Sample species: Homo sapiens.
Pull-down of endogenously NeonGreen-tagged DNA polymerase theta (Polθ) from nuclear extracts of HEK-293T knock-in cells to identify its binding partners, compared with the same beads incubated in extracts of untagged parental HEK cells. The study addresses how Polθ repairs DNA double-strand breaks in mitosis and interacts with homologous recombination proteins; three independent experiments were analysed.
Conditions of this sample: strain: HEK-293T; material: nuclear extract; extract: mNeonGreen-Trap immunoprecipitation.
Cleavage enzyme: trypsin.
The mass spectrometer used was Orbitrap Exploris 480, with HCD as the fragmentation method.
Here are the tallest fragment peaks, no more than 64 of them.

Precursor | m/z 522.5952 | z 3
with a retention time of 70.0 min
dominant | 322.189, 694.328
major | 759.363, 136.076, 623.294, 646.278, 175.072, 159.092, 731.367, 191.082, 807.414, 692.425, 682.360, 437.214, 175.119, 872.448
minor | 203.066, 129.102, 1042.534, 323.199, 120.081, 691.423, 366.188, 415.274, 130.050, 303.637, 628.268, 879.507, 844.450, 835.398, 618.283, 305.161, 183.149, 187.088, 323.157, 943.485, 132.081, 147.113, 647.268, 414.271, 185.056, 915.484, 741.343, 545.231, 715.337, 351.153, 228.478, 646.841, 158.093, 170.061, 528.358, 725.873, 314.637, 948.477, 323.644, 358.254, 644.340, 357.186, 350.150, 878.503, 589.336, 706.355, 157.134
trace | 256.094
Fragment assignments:
mz,ion
120.081,Imm-F
158.093,y1-NH3
159.092,Imm-W
175.072,a2
175.119,y1
185.056,b2-H2O
203.066,b2
256.094,b3-H2O
303.637,y4-NH3(2+)
305.161,y2-NH3
314.637,b6-H2O(2+)
322.189,y2
323.644,b6(2+)
437.214,y3
545.231,b5
618.283,a6
623.294,y4
628.268,b6-H2O
646.278,b6
646.841,y10(2+)
682.360,y11(2+)
694.328,y5
725.873,y12(2+)
731.367,a7
759.363,b7
807.414,y6
844.450,a8
872.448,b8
915.484,a9
943.485,b9
Sequence: DSADRTIIAWDFR
Match confidence: secure
Intensity explained: 65%
Bond coverage: 11 of 12